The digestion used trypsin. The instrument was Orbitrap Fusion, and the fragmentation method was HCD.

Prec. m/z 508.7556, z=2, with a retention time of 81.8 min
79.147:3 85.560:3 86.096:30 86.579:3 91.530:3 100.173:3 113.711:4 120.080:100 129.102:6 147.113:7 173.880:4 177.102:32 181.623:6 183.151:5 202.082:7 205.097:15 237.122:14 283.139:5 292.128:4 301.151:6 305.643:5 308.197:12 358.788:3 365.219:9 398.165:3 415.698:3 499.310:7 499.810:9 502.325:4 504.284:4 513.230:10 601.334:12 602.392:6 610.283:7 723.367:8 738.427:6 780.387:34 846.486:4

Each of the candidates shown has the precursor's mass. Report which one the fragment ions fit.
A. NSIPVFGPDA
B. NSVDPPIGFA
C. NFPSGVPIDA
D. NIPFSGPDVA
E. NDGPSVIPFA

Selected: B, NSVDPPIGFA.

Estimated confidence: firm, 99%
Assignments: 86.10 imm. L/I | 120.08 imm. F | 177.10 int GF-CO | 202.08 b2 | 205.10 int GF | 237.12 y2 | 283.14 b3-H2O | 301.15 b3 | 308.20 int PPI | 365.22 int PPIG | 398.17 b4-H2O | 504.28 y5 | 513.23 b5 | 601.33 y6 | 610.28 b6 | 723.37 b7 | 780.39 b8